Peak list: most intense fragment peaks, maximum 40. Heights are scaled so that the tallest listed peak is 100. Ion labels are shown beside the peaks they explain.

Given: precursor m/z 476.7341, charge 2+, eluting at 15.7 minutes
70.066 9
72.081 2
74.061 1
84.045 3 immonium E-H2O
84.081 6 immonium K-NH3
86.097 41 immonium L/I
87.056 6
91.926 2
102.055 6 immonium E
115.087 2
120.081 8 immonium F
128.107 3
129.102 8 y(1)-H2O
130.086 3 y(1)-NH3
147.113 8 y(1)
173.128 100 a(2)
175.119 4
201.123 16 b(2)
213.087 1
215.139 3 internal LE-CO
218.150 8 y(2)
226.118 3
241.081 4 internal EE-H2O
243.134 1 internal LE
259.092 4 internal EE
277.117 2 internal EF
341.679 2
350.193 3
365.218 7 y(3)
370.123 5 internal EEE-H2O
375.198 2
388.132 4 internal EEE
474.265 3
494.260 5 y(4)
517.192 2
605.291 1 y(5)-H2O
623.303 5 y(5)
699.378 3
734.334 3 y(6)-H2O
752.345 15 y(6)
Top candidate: SLEEEFAK (99%)
Calculated monoisotopic mass: 951.4549 Da
Cleavages seen: 6 of 7
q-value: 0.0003
Protein: Adenosylhomocysteinase (ahcY, A3DEQ3)
Position in protein: 30-37
Taxon: Acetivibrio thermocellus

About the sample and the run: The sample: organism: SEM1b microbial consortium (Ruminiclostridium thermocellum, Coprothermobacter proteolyticus, Methanothermobacter thermautotrophicus and others); material: cells from culture; medium: spruce cellulose medium; time: 13 h. enzyme=trypsin. Mass spectrometer Q Exactive, fragmentation HCD.